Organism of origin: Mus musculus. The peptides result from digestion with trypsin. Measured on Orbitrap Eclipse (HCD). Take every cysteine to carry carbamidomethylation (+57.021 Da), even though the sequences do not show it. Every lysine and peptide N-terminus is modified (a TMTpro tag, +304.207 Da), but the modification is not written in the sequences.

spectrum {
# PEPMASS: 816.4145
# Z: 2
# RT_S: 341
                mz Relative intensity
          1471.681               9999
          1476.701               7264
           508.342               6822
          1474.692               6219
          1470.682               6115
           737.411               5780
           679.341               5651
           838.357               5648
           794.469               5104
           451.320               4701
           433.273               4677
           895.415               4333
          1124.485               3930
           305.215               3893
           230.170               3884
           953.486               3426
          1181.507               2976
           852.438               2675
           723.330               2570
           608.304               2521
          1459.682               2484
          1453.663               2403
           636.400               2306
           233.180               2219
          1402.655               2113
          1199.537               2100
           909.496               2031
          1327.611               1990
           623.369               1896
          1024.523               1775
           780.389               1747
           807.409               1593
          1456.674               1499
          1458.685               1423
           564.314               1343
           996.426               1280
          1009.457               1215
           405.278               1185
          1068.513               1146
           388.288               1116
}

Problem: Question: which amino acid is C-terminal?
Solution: K = lysine.

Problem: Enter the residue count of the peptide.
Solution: 10 amino acid residues.

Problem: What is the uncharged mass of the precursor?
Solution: Neutral mass = 2 × (m/z − 1.00728) = 1630.814 Da.

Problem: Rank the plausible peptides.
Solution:
#1 GMDDDGTGQK | near certain, 98%

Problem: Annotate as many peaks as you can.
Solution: b(5) at 838.357, y(5) at 794.469, y(1) at 451.320, tag ion at 305.215, b(9) at 1181.507, b(4) at 723.330, b(3) at 608.304, y(3) at 636.400, y(6) at 909.496, y(7) at 1024.523, p-H2O++ at 807.409, b(7) at 996.426

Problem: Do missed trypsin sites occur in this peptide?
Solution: No missed cleavages.

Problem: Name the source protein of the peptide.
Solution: Gelsolin (Gsn, P13020), residues 436 to 445.

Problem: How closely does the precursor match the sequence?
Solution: Calculated m/z: 816.4132; error: +1.6 ppm.